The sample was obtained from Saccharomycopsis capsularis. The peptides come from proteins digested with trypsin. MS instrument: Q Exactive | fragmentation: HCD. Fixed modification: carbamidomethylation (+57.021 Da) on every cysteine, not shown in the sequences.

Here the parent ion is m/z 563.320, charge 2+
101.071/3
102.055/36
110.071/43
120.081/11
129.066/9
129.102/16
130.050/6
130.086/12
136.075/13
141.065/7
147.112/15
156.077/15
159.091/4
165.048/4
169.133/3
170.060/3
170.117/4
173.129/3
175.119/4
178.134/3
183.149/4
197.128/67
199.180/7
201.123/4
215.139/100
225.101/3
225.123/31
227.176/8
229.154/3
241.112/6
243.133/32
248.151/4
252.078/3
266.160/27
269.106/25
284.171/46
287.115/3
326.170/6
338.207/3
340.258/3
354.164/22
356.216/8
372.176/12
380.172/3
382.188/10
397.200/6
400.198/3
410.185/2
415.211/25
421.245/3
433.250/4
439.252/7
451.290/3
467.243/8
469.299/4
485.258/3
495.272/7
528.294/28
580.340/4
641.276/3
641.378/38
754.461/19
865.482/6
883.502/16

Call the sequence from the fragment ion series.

The precursor is at m/z 563.320, its charge is 2+, and its neutral mass is 1124.625 Da.

The y ions, taken from the C-terminus, build up from water plus a proton (19.018):
y1 147.112: +128.094 = K
y2 284.171: +137.059 = H
y3 415.211: +131.040 = M
y4 528.294: +113.083 = L/I
y5 641.378: +113.084 = L/I
y6 754.461: +113.083 = L/I
y7 883.502: +129.041 = E
How far from the last y ion to MH+? 242.13 = tentatively E + L/I, or K + N, order unknown

b series read N-terminus first; origin at a proton (1.007):
b2 243.133: +242.126 = tentatively E + L/I, or K + N, order unknown
b3 372.176: +129.043 = E
b4 485.258: +113.082 = L/I

What the steps support is [242.126 Da]ELLLMHK; they leave the rest open. L stands for leucine or isoleucine, which have the same mass.

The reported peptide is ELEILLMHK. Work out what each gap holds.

Gap 242.126 -> EL (242.127)
Total: 1124.626 Da calculated, 1124.625 Da from the precursor.

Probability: 0.99
Ions assigned:
ion	m/z
a1	102.055
imm(H)	110.071
y1-H2O	129.102
y1-NH3	130.086
y1	147.112
internal-IL-CO	199.180
a2	215.139
b2-H2O	225.123
internal-IL	227.176
internal-MH-CO	241.112
b2	243.133
y2-H2O	266.160
internal-MH	269.106
y2	284.171
internal-LEI-H2O	338.207
internal-ILL	340.258
b3-H2O	354.164
internal-LEI	356.216
b3	372.176
internal-LMH	382.188
y3-H2O	397.200
y3	415.211
y7-H2O++	433.250
internal-LEIL	469.299
b4	485.258
internal-LLMH	495.272
y4	528.294
y5	641.378
y6	754.461
y7	883.502